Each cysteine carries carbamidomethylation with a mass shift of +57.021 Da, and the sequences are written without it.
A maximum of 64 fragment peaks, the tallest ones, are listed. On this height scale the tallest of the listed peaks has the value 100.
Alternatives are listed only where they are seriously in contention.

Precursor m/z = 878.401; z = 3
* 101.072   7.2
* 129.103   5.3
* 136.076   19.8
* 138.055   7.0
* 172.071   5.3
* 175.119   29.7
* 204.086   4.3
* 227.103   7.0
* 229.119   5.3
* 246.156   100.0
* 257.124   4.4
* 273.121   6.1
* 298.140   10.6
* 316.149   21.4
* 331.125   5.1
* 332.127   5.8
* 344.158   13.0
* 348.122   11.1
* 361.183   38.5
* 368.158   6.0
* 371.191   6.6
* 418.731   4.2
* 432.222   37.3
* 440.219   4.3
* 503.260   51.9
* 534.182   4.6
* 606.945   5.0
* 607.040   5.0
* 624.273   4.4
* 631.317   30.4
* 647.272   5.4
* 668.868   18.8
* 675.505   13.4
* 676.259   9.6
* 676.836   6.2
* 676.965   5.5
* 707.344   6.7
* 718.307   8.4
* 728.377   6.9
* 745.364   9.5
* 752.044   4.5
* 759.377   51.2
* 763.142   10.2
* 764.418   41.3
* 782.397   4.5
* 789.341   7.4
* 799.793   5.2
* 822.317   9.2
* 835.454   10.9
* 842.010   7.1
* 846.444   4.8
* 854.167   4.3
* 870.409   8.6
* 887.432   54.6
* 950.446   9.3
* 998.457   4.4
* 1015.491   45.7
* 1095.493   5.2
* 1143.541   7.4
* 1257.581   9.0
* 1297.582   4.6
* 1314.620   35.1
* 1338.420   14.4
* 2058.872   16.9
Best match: LDSMEAAATSNEVGNQQQQQAADAR [firm, 99%]
PTMs: none | Molecular formula: C103H169N35O44S | Calculated monoisotopic mass: 2632.1783 Da | Bond coverage: 18 of 24 | Protein match: Ubiquitin-like domain-containing protein (Tb06.4F7.480, Q585Z0) | Organism: Trypanosoma brucei | Residues whose order the peaks leave open: L1-D2, M4-A6, T9-E12
Assigned peaks:
175.119,y1
246.156,y2
361.183,y3
432.222,y4
503.260,y5
631.317,y6
759.377,y7
887.432,y8
1015.491,y9
1143.541,y10
1257.581,y11
1314.620,y12
707.344,y13++
229.119,b2
316.149,b3
647.272,b6
718.307,b7
789.341,b8
344.158,y3-NH3
371.191,y7-H2O++
870.409,y8-NH3
998.457,y9-NH3
1297.582,y12-NH3
298.140,b3-H2O
172.071,int GN
257.124,int QQ
331.125,int SNE
332.127,int MEA
348.122,int SME
101.072,imm Q

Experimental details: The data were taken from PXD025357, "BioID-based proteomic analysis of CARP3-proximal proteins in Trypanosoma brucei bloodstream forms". Sample from Trypanosoma brucei. Recorded for this sample: material: cells; time: bloodstream form. The proteins had been digested by trypsin. The spectra were recorded on Q Exactive. The software merged each recognised isotope cluster into one peak at charge 1.